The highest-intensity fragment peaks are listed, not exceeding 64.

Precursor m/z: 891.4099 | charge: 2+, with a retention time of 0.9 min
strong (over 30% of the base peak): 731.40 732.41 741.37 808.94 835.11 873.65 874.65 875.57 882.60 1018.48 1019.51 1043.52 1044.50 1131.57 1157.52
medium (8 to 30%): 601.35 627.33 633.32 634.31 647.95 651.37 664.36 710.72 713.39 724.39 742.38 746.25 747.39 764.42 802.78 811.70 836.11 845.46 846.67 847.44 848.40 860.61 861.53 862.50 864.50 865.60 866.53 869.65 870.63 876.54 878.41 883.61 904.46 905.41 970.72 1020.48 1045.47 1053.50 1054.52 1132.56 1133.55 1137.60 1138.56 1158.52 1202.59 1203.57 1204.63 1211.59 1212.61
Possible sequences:
1) SGYNSAALNGDMNQALR [high, 90%]
Calculated monoisotopic mass: 1780.8162 Da
Intensity explained: 27%
Backbone bonds with an ion: 7 of 16
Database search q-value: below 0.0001
Neutral mass: 1780.805 Da
Order not fixed by the main ion series: S1-A6, N13-R17
Ions assigned:
y9	1018.48
y10	1131.57
precursor-H2O++	882.60
y6	732.41
y9 iso1	1019.51
y8	904.46
y11	1202.59
y11 iso1	1203.57
y10 iso1	1132.56
y8 iso1	905.41
b8	764.42
y5	601.35
y7	847.44
b7-NH3	634.31
b7-H2O	633.32
b9	878.41
b7	651.37

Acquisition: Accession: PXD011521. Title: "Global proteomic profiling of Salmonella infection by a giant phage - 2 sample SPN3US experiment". Protease: trypsin. MS/MS acquired on LTQ Orbitrap Velos. MS2 resolution: low (0.5 m/z tolerance).